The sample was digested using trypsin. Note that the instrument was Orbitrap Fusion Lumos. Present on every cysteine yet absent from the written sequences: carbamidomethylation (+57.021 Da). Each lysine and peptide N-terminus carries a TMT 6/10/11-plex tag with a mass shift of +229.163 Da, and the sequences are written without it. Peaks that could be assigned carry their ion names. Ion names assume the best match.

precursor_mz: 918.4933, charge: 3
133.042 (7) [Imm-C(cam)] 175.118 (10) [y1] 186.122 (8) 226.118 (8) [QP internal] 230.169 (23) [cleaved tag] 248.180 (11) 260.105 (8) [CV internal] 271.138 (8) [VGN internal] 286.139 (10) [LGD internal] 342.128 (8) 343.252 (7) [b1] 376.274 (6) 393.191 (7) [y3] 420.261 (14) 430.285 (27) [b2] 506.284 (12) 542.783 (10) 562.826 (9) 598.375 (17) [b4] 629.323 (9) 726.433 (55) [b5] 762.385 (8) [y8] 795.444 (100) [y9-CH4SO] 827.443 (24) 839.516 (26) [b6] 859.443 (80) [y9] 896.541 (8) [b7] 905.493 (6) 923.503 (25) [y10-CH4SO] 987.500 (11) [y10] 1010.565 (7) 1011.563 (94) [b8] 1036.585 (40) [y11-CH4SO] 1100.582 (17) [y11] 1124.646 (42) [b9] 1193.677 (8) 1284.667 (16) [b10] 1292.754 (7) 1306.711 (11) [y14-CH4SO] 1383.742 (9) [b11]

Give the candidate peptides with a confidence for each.
LSPAQLGDICVGNVLQPGAGAIM[Oxidation]AR
Conf.: 99%

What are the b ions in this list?
b1, b2, b4, b5, b6, b7, b8, b9, b10 and b11.

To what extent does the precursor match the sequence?
The expected m/z is 918.4928, making the error +0.5 ppm.

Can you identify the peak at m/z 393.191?
At m/z 393.191: y3, corresponding to the last 3 residues (MAR), charge 1+.